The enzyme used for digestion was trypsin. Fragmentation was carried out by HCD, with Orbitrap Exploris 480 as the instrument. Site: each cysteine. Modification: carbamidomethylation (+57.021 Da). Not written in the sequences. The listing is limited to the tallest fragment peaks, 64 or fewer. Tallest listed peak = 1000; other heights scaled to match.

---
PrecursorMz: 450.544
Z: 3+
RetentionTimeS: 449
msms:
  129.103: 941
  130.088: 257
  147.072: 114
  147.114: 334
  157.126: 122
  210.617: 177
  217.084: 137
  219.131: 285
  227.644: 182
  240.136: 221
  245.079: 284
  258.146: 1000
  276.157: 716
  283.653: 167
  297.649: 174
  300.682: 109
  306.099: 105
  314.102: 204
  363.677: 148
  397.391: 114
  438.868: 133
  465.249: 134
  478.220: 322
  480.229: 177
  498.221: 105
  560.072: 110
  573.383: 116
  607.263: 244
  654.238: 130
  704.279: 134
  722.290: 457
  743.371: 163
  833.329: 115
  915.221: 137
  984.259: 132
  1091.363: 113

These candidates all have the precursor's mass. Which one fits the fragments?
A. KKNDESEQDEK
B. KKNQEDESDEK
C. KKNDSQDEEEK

B, peptide KKNQEDESDEK. Tally of matched b and y ions: 4 for A, 8 for B and 3 for C.

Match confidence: secure
Assigned peaks: 258.146 y2-H2O, 129.103 b2++, 276.157 y2, 722.290 y6, 147.114 y1, 478.220 y4, 245.079 ED internal, 130.088 y1-NH3, 607.263 y5, 480.229 b8++, 743.371 b6, 363.677 b6-NH3++, 217.084 ES internal, 704.279 y6-H2O, 833.329 y7-H2O